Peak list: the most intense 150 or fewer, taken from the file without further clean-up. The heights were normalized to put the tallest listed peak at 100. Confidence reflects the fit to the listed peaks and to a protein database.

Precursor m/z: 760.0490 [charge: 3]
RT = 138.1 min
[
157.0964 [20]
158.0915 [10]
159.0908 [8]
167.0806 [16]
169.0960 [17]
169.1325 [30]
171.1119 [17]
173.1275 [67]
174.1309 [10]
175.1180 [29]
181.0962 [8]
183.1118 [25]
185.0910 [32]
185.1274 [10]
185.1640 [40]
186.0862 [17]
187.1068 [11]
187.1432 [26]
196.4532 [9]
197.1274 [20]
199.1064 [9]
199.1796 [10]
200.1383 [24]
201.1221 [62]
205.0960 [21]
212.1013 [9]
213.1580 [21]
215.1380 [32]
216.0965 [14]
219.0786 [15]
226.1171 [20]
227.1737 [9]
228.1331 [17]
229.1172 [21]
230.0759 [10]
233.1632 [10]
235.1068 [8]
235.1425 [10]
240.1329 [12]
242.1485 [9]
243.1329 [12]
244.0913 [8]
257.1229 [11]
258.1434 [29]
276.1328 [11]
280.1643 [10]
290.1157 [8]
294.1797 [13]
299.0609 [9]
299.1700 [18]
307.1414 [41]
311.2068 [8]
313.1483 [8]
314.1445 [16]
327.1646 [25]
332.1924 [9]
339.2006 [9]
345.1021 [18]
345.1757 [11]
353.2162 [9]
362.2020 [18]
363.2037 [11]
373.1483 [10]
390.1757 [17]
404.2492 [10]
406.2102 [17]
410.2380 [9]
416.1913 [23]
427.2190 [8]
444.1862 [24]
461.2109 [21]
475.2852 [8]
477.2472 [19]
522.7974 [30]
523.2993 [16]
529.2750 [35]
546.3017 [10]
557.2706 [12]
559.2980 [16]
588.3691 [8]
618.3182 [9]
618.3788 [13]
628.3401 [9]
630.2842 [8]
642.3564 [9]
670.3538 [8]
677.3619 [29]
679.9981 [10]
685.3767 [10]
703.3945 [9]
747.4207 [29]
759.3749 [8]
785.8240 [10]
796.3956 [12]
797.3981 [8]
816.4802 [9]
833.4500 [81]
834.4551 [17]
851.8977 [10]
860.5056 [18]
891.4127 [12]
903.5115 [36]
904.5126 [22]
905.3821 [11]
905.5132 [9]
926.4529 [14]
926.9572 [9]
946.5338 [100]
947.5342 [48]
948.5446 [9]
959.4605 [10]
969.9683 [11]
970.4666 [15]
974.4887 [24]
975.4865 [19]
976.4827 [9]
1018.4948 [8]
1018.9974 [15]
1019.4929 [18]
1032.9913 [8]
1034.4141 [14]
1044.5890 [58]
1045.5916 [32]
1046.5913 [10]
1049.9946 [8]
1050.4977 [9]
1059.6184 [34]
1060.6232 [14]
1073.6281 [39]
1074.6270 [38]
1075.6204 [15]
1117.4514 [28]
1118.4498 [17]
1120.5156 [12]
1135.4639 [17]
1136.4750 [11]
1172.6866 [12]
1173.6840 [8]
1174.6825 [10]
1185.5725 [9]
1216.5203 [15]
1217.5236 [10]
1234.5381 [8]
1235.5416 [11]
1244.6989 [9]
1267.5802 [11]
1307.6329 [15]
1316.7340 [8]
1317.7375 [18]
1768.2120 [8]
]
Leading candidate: DNDFIYHETVPSLETLASVK
Estimated probability: 99%
Formula: C102H156N24O35
Monoisotopic mass: 2277.1165 Da
Precursor mass error: +3.8 ppm
Bonds covered: 10 of 19
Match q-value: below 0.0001
Neutral mass: 2277.125 Da
Order not fixed by the main ion series: D1-N2, F4-H7, P11-S12, T15-L16, A17-K20
Marked peaks: 230.0759 [b_2], 345.1021 [b_3], 404.2492 [y_4], 444.1862 [b_7-H2O++], 522.7974 [y_10++], 523.2993 [y_10++ M+1], 618.3788 [y_6], 747.4207 [y_7], 860.5056 [y_8], 905.3821 [b_7], 1034.4141 [b_8], 1044.5890 [y_10], 1045.5916 [y_10 M+1], 1046.5913 [y_10 M+2], 1117.4514 [b_9-H2O], 1118.4498 [b_9-H2O M+1], 1135.4639 [b_9], 1136.4750 [b_9 M+1], 1216.5203 [b_10-H2O], 1217.5236 [b_10-H2O M+1], 1234.5381 [b_10], 1235.5416 [b_10 M+1], 1244.6989 [y_12]

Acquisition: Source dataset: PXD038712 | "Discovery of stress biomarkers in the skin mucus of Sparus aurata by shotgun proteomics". Species sampled: Sparus aurata. The sample: material: skin mucus; treatment: hypoxia. Protein digestion was performed with trypsin. MS used: Q Exactive.